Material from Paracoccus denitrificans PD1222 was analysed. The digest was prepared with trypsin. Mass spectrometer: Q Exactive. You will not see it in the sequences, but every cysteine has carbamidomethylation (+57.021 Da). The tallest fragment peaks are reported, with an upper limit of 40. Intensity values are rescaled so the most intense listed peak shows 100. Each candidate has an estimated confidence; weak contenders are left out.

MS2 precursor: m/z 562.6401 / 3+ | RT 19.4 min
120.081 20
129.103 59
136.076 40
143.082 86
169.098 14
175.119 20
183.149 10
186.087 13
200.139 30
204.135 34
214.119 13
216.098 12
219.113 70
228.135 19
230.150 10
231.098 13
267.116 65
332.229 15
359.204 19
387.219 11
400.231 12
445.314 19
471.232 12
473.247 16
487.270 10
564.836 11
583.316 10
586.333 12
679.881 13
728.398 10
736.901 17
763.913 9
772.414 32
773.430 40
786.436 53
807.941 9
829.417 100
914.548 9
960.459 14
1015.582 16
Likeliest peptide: AAANTELTKPEDIKGK
Match confidence: confident
Formula: C72H124N20O26; Cleavages seen: 10 of 15; Organism: Paracoccus denitrificans
Peak annotations:
129.103	y1-H2O
143.082	b2
204.135	y2
214.119	b3
332.229	y3
445.314	y4
564.836	y10²⁺
679.881	y12²⁺
736.901	y13²⁺
763.913	y14-NH3²⁺
772.414	y14²⁺
786.436	y7
807.941	y15²⁺
1015.582	y9